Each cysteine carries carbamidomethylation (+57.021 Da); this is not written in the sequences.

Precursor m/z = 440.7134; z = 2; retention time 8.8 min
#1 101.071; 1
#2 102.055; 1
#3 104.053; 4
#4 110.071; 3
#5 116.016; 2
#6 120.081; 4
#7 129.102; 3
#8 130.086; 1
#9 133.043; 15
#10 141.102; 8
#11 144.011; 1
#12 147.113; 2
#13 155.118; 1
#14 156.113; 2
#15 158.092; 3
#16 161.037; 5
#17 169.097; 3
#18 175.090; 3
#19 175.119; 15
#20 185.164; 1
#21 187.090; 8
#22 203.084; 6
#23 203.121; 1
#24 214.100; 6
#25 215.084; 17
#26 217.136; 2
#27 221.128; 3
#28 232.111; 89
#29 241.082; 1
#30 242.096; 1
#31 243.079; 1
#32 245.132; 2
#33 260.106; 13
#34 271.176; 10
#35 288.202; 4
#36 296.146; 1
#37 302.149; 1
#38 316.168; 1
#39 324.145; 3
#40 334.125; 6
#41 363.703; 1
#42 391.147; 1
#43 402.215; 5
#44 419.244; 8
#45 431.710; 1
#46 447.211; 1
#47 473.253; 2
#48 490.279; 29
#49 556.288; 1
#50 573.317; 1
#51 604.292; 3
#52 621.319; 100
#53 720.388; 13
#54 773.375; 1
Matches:
#1 CVMAMLR (prob. 99%)
PTMs: only the fixed ones
Precursor mass error: -0.7 ppm
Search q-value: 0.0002
Explained peaks:
ion	m/z
imm M	104.053
a(1)	133.043
y(1)-NH3	158.092
int(MA-CO)	175.090
y(1)	175.119
int(MA)	203.084
int(ML-CO)	217.136
a(2)	232.111
b(2)-H2O	242.096
int(ML)	245.132
b(2)	260.106
y(2)-NH3	271.176
y(2)	288.202
int(AML)	316.168
int(MAM)	334.125
b(3)	391.147
y(3)-NH3	402.215
y(3)	419.244
prec-H2O^2	431.710
int(MAML)	447.211
y(4)-NH3	473.253
y(4)	490.279
y(5)-NH3	604.292
y(5)	621.319
y(6)	720.388

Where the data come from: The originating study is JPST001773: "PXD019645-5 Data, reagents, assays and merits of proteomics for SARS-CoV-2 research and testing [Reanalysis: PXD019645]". Proteins were proteolysed with trypsin. Recorded on Orbitrap Fusion Lumos.